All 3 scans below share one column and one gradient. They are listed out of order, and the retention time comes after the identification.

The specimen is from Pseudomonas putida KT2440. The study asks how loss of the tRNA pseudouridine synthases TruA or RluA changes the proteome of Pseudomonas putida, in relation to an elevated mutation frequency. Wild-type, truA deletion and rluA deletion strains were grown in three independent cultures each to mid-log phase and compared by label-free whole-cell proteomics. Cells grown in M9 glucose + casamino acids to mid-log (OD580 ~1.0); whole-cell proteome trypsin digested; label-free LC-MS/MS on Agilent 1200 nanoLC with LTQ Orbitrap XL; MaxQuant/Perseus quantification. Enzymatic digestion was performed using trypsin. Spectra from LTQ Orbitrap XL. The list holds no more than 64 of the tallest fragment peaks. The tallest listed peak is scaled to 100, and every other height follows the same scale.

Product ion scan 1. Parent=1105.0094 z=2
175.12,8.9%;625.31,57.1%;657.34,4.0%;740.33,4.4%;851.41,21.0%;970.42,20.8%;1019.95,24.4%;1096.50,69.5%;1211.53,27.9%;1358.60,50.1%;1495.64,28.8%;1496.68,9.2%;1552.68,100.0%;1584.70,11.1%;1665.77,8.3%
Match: AVVC[+57.0215]NIGHFDNEIDTAFMR
Match confidence: 99%
Close rivals: n/a
Identified fragments: 175.12 [y1], 625.31 [y5], 740.33 [y6], 1096.50 [y9], 1211.53 [y10], 1358.60 [y11], 1495.64 [y12], 1552.68 [y13], 1665.77 [y14], 970.42 [y16(2+)], 1019.95 [y17(2+)], 657.34 [b6], 851.41 [b8], 1584.70 [b14]
RT (min): 180.0

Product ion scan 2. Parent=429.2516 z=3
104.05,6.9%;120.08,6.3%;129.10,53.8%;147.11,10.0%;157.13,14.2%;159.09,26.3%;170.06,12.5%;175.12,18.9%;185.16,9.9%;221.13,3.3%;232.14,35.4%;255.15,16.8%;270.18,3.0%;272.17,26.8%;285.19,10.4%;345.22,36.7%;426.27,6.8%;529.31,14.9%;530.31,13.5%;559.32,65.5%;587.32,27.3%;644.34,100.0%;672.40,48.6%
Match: MKIGVIGGGQLGR
Match confidence: 98%
Close rivals: n/a
Identified fragments: 175.12 [y1], 232.14 [y2], 345.22 [y3], 587.32 [y6], 644.34 [y7], 529.31 [b5], 270.18 [int IGV], 104.05 [M immonium]
RT (min): 112.5

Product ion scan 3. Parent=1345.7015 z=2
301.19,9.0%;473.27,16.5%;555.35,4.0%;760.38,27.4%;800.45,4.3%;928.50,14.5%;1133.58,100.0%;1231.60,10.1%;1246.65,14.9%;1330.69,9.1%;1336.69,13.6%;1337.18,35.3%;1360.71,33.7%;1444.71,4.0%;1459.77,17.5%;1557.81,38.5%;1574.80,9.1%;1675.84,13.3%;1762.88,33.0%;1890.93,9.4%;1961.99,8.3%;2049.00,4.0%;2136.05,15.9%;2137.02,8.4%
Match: AKIELSSAQSTDVNLPYITADATGPK
Match confidence: 99%
Close rivals: n/a
Identified fragments: 301.19 [y3], 473.27 [y5], 760.38 [y8], 1133.58 [y11], 1246.65 [y12], 1360.71 [y13], 1459.77 [y14], 1574.80 [y15], 1675.84 [y16], 1762.88 [y17], 1890.93 [y18], 1961.99 [y19], 2049.00 [y20], 2136.05 [y21], 555.35 [b5], 800.45 [b8], 928.50 [b9], 1231.60 [b12], 1330.69 [b13], 1444.71 [b14], 1557.81 [b15], 1336.69 [precursor-H2O(2+)], 1337.18 [precursor-NH3(2+)]
RT (min): 158.7